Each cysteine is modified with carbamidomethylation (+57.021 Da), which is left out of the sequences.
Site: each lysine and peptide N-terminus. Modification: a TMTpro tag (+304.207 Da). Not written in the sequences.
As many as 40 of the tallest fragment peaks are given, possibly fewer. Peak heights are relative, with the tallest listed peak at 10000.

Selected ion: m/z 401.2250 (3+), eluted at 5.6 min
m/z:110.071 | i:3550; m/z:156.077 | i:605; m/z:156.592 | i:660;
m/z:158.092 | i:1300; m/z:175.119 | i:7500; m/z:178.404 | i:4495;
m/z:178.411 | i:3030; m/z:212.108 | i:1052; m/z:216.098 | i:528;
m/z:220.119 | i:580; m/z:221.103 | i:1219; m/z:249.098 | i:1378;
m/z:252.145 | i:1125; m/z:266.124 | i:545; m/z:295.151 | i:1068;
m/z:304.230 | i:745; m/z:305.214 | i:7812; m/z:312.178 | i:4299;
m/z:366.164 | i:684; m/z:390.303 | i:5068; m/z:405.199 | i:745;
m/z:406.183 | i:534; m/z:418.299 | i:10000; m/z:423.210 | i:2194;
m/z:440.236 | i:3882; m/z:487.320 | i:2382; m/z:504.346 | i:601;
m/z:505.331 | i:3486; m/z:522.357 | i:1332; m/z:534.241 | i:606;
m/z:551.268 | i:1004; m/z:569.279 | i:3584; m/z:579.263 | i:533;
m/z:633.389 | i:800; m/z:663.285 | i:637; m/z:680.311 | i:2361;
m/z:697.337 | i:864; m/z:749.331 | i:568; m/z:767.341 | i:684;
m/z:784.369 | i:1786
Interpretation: LSQEQHR [firm, 99%]
Molecular formula: C44[13C]7H85N15[15N]2O16; Calculated monoisotopic mass: 1200.6536 Da; Bond coverage: 6 of 6; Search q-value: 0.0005; Neutral mass: 1200.653 Da; Order not fixed by the main ion series: none
Labelled peaks:
175.119	y1
312.178	y2
156.592	y2 2+
440.236	y3
569.279	y4
697.337	y5
784.369	y6
418.299	b1
505.331	b2
633.389	b3
158.092	y1-NH3
295.151	y2-NH3
423.210	y3-NH3
212.108	y3-NH3 2+
551.268	y4-H2O
680.311	y5-NH3
767.341	y6-NH3
487.320	b2-H2O
390.303	a1
216.098	internal SQ
266.124	internal QH
110.071	immonium H
305.214	tag ion

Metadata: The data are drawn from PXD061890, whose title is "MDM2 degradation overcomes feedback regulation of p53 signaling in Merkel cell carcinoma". Organism: Homo sapiens. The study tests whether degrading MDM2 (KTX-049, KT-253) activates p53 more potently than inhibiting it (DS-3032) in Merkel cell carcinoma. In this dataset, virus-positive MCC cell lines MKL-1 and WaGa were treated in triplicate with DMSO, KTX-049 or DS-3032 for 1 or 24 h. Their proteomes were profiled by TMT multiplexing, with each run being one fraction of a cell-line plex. enzyme=trypsin. Mass spectrometer: Orbitrap Fusion Lumos. Fragmentation method: HCD.